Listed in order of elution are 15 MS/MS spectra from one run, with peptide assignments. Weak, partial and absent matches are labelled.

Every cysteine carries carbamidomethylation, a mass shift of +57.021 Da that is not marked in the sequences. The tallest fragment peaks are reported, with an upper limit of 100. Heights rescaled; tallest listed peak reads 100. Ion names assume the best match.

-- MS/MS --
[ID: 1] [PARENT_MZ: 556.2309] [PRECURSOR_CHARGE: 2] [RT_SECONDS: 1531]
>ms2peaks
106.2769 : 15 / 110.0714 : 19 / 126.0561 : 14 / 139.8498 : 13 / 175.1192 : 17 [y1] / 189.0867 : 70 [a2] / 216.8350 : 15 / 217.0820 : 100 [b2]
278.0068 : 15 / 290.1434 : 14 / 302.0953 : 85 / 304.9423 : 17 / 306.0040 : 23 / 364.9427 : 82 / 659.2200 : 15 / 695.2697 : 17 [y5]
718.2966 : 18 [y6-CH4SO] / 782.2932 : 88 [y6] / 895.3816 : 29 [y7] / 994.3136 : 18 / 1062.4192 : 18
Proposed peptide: SELSDM[+15.9949]EER
Conf.: very strong, 99%
Competing matches: none in contention
Modified residues: oxidation on M6; Elemental formula: C42H70N12O21S; Error: -2.4 ppm; Intensity explained: 48%

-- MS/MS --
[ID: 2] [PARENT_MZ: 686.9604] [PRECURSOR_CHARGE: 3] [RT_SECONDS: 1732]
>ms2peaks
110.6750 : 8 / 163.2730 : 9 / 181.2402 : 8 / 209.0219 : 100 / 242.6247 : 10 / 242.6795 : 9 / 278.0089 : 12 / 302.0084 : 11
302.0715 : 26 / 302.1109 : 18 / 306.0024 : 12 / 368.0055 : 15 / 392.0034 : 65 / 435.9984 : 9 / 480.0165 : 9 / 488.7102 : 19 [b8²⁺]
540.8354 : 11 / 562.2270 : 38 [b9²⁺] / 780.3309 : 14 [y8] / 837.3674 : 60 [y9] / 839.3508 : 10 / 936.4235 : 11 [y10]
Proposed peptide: DSLHHEEQM[+15.9949]VGSGEGDTSK
Conf.: weak, 60%
Competing matches: none in contention

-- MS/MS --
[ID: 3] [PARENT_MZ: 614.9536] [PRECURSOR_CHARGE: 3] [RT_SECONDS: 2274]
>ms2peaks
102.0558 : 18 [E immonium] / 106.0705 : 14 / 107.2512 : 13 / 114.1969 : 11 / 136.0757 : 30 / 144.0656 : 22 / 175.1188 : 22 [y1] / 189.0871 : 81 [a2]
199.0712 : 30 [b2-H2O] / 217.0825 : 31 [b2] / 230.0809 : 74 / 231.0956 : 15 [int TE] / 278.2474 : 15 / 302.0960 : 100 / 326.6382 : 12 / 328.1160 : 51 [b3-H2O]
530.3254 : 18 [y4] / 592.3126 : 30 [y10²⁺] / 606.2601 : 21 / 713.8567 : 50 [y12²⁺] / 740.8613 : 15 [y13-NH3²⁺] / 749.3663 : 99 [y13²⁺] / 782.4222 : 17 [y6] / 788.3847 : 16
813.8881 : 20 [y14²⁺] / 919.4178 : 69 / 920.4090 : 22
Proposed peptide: DTEANESADKHDLLER
Conf.: strong, 90%
Competing matches: none in contention
Modified residues: none; Elemental formula: C74H119N23O32; Error: -0.1 ppm; Intensity explained: 54%

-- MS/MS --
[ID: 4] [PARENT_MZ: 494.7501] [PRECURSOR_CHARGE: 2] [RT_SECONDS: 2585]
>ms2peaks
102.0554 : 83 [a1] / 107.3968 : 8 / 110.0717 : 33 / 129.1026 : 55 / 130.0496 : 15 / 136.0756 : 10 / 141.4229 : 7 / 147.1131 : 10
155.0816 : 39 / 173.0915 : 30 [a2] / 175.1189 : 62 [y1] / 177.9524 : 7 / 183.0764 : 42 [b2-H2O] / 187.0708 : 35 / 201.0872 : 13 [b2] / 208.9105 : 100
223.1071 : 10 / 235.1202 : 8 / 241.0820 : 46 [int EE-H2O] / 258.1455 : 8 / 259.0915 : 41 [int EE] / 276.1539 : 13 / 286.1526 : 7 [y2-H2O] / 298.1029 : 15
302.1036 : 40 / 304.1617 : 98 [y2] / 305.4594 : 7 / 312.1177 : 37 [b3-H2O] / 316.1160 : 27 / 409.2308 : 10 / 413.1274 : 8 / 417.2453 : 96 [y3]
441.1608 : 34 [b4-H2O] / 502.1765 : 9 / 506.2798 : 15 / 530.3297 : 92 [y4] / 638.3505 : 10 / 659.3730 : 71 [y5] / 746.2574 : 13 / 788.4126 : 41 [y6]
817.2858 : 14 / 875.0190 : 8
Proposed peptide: EAEELIER
Conf.: very strong, 99%
Competing matches: none in contention
Modified residues: none; Elemental formula: C41H69N11O17; Error: -1.7 ppm; Intensity explained: 60%

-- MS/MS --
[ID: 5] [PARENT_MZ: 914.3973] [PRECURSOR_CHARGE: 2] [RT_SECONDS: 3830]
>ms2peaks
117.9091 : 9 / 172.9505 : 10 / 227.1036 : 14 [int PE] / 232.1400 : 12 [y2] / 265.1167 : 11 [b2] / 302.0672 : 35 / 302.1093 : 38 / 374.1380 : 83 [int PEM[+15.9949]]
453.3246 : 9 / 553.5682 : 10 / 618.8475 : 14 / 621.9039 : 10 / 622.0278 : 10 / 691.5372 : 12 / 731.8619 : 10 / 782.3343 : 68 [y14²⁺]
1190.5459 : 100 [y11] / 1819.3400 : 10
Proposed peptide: YTPEM[+15.9949]PSWDSSEGIGR
Conf.: weak, 60%
Competing matches: none in contention

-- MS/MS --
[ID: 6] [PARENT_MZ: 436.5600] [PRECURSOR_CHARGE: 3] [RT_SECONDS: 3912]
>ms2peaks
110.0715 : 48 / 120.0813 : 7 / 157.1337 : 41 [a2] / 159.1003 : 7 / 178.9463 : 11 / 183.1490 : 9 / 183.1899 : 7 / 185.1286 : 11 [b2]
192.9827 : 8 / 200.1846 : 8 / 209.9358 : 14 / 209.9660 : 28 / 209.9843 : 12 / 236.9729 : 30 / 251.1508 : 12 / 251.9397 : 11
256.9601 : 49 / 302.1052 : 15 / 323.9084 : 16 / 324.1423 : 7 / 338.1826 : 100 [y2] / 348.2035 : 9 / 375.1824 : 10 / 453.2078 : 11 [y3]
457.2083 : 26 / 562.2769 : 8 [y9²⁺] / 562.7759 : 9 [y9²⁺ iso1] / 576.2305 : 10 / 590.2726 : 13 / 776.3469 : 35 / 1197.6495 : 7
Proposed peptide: ALSPLMLEDYR
Conf.: strong, 90%
Competing matches: none in contention
Modified residues: none; Elemental formula: C58H94N14O18S; Error: -0.7 ppm; Intensity explained: 31%

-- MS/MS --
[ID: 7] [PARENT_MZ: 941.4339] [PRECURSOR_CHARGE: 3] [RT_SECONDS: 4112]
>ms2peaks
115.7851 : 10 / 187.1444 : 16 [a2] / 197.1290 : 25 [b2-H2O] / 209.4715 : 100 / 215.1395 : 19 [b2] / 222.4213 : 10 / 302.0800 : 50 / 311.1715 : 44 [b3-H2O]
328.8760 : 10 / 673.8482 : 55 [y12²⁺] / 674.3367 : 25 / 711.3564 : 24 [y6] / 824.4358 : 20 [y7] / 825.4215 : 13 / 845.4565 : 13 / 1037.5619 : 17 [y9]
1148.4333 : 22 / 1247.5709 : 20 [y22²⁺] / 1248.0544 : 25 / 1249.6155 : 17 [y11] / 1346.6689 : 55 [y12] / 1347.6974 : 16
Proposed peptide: ITNPEEDGKTEM[+15.9949]DPPDNVLYCGALK
Conf.: strong, 90%
Competing matches: none in contention
Modified residues: oxidation on M12; Elemental formula: C119H188N30O45S2; Error: +0.4 ppm; Intensity explained: 52%

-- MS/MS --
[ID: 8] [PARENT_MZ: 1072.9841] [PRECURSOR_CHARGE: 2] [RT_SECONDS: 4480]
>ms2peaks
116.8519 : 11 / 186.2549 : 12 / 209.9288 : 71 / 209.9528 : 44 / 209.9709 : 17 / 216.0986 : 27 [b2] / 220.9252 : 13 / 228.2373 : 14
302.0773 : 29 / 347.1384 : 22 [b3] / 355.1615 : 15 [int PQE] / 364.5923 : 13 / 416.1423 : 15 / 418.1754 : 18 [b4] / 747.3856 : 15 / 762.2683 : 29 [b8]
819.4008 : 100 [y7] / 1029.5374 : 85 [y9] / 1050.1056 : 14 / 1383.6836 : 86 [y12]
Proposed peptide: TNMAGDGDPQEPLPEGFVDR
Conf.: strong, 90%
Competing matches: none in contention
Modified residues: none; Elemental formula: C90H137N25O34S; Error: +2.6 ppm; Intensity explained: 59%

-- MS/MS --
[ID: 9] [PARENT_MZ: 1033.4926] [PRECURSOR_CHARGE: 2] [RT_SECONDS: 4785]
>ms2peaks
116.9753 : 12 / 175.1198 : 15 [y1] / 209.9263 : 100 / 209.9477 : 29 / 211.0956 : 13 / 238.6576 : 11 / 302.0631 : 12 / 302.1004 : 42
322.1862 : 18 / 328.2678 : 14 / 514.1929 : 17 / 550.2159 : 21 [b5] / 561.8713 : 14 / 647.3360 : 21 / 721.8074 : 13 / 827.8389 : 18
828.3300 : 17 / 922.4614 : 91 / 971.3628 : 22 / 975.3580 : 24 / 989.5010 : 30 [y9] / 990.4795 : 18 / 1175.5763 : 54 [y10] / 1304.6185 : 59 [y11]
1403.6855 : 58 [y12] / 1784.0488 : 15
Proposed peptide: EGESFIVEWNESEGAVKR
Conf.: strong, 90%
Competing matches: none in contention
Modified residues: none; Elemental formula: C90H136N24O32; Error: -2.2 ppm; Intensity explained: 31%

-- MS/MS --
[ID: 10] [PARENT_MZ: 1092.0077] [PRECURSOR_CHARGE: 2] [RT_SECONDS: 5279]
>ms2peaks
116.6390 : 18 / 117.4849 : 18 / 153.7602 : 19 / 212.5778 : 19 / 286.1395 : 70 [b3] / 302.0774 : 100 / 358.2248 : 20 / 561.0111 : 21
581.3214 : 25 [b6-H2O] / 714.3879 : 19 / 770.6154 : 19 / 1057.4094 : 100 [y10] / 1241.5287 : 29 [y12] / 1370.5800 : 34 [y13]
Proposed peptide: LGDLSIDVEALGESSM[+15.9949]SNSDK
Conf.: weak, 60%
Competing matches: none in contention

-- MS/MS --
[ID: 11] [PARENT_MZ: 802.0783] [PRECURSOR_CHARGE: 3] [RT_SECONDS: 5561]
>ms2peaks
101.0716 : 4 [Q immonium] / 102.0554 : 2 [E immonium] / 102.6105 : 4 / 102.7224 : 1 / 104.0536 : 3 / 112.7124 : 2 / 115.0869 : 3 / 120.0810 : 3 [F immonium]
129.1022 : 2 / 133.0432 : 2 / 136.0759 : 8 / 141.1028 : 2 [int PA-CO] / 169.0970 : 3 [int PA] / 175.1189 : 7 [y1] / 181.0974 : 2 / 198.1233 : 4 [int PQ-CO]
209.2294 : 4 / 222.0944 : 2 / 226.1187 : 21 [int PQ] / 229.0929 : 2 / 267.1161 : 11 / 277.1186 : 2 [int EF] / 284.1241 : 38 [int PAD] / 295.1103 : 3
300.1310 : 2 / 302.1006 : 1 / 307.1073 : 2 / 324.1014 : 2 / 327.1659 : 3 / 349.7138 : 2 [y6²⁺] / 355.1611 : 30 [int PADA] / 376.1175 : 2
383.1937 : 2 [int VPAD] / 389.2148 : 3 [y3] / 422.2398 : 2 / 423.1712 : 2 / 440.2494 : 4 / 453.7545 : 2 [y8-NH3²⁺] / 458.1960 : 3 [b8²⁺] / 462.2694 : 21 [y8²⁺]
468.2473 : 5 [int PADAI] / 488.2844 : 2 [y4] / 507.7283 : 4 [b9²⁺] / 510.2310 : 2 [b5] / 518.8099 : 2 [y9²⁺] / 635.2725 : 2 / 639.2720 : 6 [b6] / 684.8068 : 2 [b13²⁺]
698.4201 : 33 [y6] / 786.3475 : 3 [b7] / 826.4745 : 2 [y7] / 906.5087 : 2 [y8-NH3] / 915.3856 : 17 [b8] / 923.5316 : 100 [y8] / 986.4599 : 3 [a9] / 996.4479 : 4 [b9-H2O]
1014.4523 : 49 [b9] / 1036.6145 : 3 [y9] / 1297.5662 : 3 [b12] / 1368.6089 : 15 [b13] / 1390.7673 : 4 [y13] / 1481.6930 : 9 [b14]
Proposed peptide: HDGTVEFEVPADAIPQPIVVDR
Conf.: very strong, 99%
Competing matches: none in contention
Modified residues: none; Elemental formula: C107H166N28O35; Error: +2.5 ppm; Intensity explained: 85%

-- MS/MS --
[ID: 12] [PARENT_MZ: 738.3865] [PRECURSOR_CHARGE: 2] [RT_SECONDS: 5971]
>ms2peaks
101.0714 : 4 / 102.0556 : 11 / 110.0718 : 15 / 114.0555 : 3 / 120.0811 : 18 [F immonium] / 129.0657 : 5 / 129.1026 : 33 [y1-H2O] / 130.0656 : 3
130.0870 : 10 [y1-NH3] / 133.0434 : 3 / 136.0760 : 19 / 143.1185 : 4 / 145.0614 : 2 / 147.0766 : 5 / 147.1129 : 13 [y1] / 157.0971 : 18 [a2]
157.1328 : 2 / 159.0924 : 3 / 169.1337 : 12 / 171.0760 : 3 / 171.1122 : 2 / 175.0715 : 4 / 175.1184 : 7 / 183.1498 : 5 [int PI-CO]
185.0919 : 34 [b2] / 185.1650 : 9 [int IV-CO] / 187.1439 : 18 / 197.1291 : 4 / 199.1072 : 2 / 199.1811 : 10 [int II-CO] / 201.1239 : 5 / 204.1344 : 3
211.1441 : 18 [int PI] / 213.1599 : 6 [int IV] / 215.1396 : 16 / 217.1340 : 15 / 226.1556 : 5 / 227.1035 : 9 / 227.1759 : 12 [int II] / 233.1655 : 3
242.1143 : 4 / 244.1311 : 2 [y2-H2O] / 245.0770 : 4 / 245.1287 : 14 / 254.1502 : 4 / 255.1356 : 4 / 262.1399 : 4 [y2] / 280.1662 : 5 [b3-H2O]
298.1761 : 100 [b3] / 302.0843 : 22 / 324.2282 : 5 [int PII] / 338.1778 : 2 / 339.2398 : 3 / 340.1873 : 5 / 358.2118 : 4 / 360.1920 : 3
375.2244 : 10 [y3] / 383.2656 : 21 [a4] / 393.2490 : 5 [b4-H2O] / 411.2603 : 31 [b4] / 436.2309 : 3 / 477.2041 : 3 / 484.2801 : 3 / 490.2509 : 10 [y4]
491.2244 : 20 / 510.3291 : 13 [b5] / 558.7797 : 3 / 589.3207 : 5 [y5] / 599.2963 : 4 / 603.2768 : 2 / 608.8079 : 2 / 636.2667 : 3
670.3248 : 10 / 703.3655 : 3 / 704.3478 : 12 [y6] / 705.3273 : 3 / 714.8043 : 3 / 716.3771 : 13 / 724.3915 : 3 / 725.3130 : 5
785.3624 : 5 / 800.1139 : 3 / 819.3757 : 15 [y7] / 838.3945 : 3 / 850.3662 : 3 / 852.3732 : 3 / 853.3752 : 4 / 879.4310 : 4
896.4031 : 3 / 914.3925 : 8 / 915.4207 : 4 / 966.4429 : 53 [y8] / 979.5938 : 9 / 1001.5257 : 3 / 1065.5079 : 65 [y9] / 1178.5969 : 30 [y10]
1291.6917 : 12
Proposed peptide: SPIIVFDDVDIDK
Conf.: moderate, 65%
Competing matches: SPLIVFDDVDLDK, very weak, 35%
Leucine and isoleucine cannot be told apart here.

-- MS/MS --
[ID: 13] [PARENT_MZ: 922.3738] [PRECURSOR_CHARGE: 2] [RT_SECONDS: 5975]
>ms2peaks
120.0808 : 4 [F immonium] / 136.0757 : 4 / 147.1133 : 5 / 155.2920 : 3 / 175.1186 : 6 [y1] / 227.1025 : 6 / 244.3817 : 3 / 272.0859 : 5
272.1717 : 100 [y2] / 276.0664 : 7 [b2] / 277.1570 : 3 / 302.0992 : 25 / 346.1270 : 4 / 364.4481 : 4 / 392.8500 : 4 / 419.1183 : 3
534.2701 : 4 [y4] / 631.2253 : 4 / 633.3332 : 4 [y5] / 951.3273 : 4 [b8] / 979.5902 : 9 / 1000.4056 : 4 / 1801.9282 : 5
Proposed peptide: DCSNSSNWMEVFDPR
Conf.: strong, 90%
Competing matches: none in contention
Modified residues: only the fixed ones; Elemental formula: C76H110N22O28S2; Error: +1.6 ppm; Intensity explained: 59%

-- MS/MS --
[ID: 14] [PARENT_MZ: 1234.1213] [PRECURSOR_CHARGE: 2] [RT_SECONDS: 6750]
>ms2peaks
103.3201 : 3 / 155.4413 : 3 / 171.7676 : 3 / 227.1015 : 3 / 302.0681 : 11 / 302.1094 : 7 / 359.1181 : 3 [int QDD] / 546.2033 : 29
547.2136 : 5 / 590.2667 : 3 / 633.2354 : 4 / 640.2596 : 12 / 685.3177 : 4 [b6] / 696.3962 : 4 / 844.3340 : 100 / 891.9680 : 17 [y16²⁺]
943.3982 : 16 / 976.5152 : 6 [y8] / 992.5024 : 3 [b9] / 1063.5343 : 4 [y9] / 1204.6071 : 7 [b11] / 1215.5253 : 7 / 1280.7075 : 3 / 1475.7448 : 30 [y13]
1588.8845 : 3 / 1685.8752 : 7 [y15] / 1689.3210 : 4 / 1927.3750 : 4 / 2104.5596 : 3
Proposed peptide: IVQDDNPPIPDSLSPDITDFLR
Conf.: strong, 90%
Competing matches: none in contention
Modified residues: none; Elemental formula: C109H171N27O38; Error: +0.1 ppm; Intensity explained: 26%

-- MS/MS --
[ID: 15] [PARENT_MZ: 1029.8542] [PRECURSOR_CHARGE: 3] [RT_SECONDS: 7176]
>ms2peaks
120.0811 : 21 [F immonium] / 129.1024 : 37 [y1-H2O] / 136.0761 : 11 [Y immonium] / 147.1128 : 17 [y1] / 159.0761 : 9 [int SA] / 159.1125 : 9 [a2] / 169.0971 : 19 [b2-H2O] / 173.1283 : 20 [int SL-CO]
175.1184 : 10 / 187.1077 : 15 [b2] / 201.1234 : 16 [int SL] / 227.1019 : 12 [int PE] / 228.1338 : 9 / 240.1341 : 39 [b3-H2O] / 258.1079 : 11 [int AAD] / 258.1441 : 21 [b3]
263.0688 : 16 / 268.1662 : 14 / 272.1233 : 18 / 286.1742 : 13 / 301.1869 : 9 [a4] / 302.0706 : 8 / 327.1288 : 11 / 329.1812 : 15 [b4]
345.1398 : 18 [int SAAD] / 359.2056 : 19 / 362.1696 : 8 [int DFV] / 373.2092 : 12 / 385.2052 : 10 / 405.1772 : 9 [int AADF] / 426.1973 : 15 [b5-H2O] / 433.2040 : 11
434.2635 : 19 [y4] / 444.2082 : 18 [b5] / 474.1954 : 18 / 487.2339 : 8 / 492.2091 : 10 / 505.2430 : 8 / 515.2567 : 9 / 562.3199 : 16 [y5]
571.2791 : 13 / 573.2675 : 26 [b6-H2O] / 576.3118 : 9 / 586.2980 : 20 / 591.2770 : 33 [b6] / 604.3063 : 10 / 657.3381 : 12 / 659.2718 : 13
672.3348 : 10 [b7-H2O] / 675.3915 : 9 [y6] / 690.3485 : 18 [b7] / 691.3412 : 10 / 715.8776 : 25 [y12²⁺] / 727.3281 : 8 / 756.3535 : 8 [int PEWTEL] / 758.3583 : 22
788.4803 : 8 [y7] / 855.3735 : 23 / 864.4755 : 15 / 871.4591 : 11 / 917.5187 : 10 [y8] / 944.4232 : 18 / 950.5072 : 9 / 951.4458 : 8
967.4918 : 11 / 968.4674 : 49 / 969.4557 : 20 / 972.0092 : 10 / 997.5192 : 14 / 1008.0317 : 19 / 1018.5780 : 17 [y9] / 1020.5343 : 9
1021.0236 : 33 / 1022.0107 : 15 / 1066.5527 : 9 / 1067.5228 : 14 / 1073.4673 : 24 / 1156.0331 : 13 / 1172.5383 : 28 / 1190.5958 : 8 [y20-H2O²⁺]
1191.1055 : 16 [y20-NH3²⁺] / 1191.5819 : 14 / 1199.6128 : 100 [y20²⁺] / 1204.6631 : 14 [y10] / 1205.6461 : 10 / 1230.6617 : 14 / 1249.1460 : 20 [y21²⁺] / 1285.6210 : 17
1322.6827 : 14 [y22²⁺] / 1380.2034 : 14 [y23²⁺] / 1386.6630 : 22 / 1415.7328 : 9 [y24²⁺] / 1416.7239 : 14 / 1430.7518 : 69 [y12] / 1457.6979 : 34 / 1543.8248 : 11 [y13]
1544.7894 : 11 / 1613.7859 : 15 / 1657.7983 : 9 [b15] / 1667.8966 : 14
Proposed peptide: VSAADFVPSYHNQQLPEWTELLQSLSK
Conf.: very strong, 99%
Competing matches: none in contention
Modified residues: none; Elemental formula: C140H211N35O44; Error: +1.9 ppm; Intensity explained: 50%

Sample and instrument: The sample was obtained from Arabidopsis thaliana. Experimental condition: strain: Columbia-0; genotype: wild type. The protein sample was treated with trypsin for digestion. The instrument was Q Exactive HF, and the fragmentation method was HCD.